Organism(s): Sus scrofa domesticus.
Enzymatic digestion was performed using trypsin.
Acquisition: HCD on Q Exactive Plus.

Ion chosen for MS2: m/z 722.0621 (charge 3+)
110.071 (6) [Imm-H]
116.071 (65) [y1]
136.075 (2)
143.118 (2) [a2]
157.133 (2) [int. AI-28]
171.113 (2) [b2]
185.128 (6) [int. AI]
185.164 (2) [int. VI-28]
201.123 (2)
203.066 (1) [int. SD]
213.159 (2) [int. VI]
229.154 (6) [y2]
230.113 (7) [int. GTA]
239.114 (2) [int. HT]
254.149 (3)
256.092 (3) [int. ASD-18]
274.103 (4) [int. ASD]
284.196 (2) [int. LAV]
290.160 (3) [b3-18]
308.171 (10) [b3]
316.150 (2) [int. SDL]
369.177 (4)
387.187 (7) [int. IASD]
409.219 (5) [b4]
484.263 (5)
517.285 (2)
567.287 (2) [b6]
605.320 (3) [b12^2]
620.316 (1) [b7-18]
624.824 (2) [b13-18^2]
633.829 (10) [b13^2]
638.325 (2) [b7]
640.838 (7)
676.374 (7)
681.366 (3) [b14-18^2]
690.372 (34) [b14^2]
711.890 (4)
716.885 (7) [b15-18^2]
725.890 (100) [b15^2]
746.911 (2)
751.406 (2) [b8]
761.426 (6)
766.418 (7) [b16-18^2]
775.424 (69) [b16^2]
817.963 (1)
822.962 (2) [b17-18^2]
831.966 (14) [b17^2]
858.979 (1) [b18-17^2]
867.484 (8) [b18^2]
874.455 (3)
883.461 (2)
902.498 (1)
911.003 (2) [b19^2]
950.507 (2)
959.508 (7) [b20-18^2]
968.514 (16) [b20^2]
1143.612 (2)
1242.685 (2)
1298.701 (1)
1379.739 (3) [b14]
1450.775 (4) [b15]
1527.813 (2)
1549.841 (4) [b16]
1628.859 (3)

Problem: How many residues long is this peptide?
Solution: Length: 22 residues.

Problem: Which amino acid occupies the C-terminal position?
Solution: P (proline).

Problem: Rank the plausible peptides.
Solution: AVHTGTAIRQSSGLAVIASDLP
Confidence: 0.99